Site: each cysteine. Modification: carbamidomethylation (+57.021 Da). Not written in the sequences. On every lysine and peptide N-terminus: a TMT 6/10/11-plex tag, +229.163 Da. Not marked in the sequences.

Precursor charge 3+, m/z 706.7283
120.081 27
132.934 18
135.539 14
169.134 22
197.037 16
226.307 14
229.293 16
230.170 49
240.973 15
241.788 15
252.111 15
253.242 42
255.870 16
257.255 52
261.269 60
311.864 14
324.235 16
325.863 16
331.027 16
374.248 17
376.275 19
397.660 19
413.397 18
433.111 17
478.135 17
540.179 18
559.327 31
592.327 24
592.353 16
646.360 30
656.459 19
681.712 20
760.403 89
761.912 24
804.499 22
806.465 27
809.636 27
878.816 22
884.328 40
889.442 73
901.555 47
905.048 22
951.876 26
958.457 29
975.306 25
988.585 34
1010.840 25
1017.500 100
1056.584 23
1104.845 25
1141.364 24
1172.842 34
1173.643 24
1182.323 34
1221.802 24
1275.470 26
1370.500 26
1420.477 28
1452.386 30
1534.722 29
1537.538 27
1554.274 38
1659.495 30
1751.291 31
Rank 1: LSESNEQISPVLSEK
Certainty: 99%
Runners-up: n/a
Formula: C86[13C]8H158N20[15N]2O32 | Theoretical neutral mass: 2117.1622 Da | Precursor error: +0.4 ppm | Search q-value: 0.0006 | Species: Mytilus galloprovincialis | Observed mass: 2117.163 Da | Order taken from the database: L1-E3, V11-L12, S13-E14
Ions assigned: 1017.500 -> b7, 760.403 -> b5, 889.442 -> b6, 230.170 -> cleaved tag, 901.555 -> y6, 988.585 -> y7, 559.327 -> b3, 646.360 -> b4, 804.499 -> y5, 376.275 -> y1, 592.353 -> y3

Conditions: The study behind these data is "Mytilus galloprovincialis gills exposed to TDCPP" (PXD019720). The biological source of the sample is Mytilus galloprovincialis. Experimental condition: run type: fraction series; material: gills; mixed conditions: control, solvent control (acetone) and TDCPP 10 µg/L at 7 and 28 days; extract: high pH reversed-phase peptide fraction; fraction: fraction 4. Protease used: trypsin. Recorded on LTQ Orbitrap Elite.